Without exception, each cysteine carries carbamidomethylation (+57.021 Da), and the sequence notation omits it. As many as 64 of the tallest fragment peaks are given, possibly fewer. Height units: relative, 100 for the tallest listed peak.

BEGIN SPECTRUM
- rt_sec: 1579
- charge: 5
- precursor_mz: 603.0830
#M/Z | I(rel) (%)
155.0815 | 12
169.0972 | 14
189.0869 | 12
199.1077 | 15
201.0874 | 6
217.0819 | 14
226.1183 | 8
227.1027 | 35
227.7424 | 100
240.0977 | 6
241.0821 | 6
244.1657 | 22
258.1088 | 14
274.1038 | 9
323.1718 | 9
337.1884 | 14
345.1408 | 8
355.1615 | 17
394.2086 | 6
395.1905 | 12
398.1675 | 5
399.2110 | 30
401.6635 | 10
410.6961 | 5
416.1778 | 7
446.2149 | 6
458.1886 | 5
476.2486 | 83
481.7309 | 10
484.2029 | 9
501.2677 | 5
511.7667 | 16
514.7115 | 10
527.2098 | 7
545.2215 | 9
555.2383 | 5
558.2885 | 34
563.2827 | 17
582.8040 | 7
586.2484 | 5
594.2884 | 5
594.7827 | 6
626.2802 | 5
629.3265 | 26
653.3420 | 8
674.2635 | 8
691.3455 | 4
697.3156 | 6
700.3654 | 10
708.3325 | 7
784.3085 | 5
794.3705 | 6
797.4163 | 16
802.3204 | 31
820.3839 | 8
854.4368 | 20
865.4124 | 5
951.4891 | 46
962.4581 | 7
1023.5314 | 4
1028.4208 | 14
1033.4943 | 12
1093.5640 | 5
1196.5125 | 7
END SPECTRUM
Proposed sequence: SEGAAEEQPEPAPAPEQEAAAPGPAAGGEAPK
How sure: high
Mods: none | Precursor mass error: -0.2 ppm | Bond coverage: 20 of 31 | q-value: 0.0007 | Precursor neutral mass: 3010.379 Da
Assigned peaks: 476.2486: y11++, 951.4891: y11, 227.1027: internal-PE, 558.2885: y6, 802.3204: b8, 399.2110: y9++, 629.3265: y7, 244.1657: y2, 854.4368: y10, 355.1615: internal-EQP, 563.2827: internal-PEPAPA, 511.7667: y12++, 797.4163: y9, 199.1077: internal-PE-CO, 1028.4208: b10, 169.0972: internal-PA, 258.1088: internal-EQ, 337.1884: internal-PAPA, 217.0819: b2, 189.0869: a2, 155.0815: internal-PG, 395.1905: internal-PEPA, 700.3654: y8, 545.2215: b6, 323.1718: internal-APGP, 274.1038: b3, 484.2029: internal-EEQP, 226.1183: internal-QP, 345.1408: b4, 674.2635: b7, 416.1778: b5, 582.8040: y14++, 1196.5125: b12, 527.2098: b6-H2O, 201.0874: internal-AE, 240.0977: internal-EQ-H2O, 394.2086: internal-PGPAA, 398.1675: b5-H2O, 1093.5640: y13, 458.1886: internal-AEEQ, 784.3085: b8-H2O, 501.2677: y5, 555.2383: internal-PEQEA, 626.2802: internal-PEQEAA

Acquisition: Digestion was done with trypsin. Peptide fragmentation: HCD.